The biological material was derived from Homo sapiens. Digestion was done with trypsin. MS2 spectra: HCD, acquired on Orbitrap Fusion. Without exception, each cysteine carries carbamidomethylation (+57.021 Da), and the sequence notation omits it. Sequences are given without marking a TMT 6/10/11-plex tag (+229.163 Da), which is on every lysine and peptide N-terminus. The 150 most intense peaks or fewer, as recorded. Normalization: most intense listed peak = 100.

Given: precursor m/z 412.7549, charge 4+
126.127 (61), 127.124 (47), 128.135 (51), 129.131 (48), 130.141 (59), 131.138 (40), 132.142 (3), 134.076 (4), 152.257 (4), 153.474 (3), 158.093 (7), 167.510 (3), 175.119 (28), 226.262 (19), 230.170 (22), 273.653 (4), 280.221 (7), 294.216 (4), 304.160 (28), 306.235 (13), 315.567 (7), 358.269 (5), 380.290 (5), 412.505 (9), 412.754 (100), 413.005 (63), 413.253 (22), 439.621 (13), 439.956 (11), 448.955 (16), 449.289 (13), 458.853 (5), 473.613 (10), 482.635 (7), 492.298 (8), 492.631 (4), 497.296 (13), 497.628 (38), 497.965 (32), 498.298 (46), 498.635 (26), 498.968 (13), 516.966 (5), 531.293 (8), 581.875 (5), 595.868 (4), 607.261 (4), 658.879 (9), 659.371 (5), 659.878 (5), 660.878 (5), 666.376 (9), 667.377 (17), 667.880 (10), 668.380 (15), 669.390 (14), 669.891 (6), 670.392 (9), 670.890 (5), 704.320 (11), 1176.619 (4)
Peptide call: KKPSSEER (confidence 98%)
Formula: C63[13C]12H129N16[15N]3O21; Calculated monoisotopic mass: 1646.9924 Da; Intensity explained: 60%; Backbone bonds with an ion: 5 of 7; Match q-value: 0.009; Protein: PC4 and SFRS1-interacting protein (PSIP1, O75475); Position in protein: 510-517; Precursor neutral mass: 1646.990 Da; Stretches of unproven order: S4-E6
Fragment matches: 126.13: tag reporter, 127.12: tag reporter, 128.14: tag reporter, 129.13: tag reporter, 130.14: tag reporter, 131.14: tag reporter, 132.14: tag reporter 13C, 158.09: y1-17, 175.12: y1, 230.17: tag ion, 294.22: b1^2, 304.16: y2, 315.57: b2^3, 412.75: parent^4, 413.01: parent^4 13C, 413.25: parent^4 13C2, 448.96: b6^3, 449.29: b6^3 13C, 531.29: y7^2, 607.26: y5, 704.32: y6